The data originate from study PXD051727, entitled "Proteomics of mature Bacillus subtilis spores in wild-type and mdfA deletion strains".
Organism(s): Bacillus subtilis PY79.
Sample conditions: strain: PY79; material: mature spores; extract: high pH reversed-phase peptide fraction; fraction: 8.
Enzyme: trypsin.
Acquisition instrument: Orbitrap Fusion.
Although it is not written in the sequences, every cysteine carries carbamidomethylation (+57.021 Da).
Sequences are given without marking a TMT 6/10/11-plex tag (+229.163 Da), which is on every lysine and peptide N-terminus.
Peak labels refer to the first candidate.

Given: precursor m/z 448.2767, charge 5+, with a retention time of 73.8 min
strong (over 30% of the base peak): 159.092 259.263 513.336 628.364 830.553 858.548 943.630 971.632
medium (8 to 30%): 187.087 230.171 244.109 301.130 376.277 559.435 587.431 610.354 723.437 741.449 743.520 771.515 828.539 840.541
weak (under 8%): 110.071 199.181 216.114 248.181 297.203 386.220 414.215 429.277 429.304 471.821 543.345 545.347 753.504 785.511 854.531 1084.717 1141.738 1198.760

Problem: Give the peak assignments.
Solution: 110.071: imm H, 159.092: imm W, 216.114: int(GW-CO), 230.171: cleaved tag, 244.109: int(GW), 301.130: int(GGW), 376.277: y1, 414.215: int(LGGW), 513.336: y2, 559.435: a1, 587.431: b1, 610.354: y3-NH3, 723.437: y4-NH3, 743.520: a3, 753.504: b3-H2O, 771.515: b3, 830.553: a4, 840.541: b4-H2O, 858.548: b4, 971.632: b5, 1084.717: b6, 1141.738: b7, 1198.760: b8

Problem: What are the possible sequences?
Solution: KPSSILGGWIINHK, probability 0.90

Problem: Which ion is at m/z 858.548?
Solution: At m/z 858.548: b4, corresponding to the first 4 residues (KPSS), charge 1+.